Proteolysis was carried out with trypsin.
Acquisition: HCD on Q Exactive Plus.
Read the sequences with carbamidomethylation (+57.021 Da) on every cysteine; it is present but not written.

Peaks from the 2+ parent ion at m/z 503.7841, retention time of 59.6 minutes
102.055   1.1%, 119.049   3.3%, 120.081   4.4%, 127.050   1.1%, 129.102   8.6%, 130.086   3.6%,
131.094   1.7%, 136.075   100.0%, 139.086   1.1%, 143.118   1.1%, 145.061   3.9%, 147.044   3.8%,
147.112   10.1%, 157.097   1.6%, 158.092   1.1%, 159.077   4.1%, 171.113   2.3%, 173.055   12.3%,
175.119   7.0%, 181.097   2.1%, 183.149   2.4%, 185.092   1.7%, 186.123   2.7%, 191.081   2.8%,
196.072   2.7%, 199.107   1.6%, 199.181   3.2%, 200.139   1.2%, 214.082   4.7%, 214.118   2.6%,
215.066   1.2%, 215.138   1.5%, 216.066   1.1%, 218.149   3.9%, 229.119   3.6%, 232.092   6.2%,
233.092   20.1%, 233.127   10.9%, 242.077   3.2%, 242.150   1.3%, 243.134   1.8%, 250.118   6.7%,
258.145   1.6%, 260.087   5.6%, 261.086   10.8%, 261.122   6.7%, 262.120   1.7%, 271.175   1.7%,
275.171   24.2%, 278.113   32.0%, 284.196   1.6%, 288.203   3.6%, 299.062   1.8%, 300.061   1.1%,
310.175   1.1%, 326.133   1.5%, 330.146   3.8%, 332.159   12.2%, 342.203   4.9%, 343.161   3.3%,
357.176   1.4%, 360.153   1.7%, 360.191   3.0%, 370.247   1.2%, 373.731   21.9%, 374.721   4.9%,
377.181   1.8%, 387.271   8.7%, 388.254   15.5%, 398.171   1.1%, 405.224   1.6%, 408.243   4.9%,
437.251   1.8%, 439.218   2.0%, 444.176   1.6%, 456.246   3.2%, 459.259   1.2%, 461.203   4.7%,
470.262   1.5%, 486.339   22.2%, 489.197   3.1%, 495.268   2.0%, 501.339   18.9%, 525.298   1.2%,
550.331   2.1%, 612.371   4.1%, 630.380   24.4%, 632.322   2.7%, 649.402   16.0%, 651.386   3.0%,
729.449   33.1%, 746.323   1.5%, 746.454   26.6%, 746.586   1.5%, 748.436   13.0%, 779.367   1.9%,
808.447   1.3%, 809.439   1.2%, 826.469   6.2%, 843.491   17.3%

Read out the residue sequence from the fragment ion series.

Neutral precursor mass: 1005.554 Da, from m/z 503.7841 at charge 2+.

y ions in order from the C-terminus, measured from water plus a proton (19.018):
y1 147.112: +128.094 = K
y2 218.149: +71.037 = A
y3 275.171: +57.022 = G
y4 388.254: +113.083 = L/I
y5 501.339: +113.085 = L/I
y6 630.380: +129.041 = E
y7 729.449: +99.069 = V
y8 843.491: +114.042 = N
What remains between the final y ion and the whole peptide (MH+)? 163.07 = Y

b series (read from the N-terminus; start 1.007, a proton):
b2 278.113: +277.106 = possibly N + Y (order not shown)
b3 377.181: +99.068 = V

It matches YNVELIGAK, which is 1005.549 Da by calculation. Telling L from I takes more than these masses.

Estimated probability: 0.99
Marked peaks: 147.112 -> y1+ +K | 218.149 -> y2+ +A | 275.171 -> y3+ +G | 388.254 -> y4+ +I | 501.339 -> y5+ +L | 630.380 -> y6+ +E | 729.449 -> y7+ +V | 843.491 -> y8+ +N | 278.113 -> b2+ +YN | 377.181 -> b3+ +V | 129.102 -> y1-H2O+ | 130.086 -> y1-NH3+ | 200.139 -> y2-H2O+ | 258.145 -> y3-NH3+ | 370.247 -> y4-H2O+ | 612.371 -> y6-H2O+ | 826.469 -> y8-NH3+ | 261.086 -> b2-NH3+ | 360.153 -> b3-NH3+ | 489.197 -> b4-NH3+ | 250.118 -> a2+ | 495.268 -> parent-NH3++ | 143.118 -> int(IG-CO) | 171.113 -> int(IG) | 186.123 -> int(NV-CO) | 214.118 -> int(NV) | 215.138 -> int(EL-CO) | 229.119 -> int(VE) | 242.150 -> int(IGA) | 243.134 -> int(EL) | 284.196 -> int(LIG) | 342.203 -> int(VEL) | 343.161 -> int(NVE) | 456.246 -> int(NVEL) | 102.055 -> imm E | 136.075 -> imm Y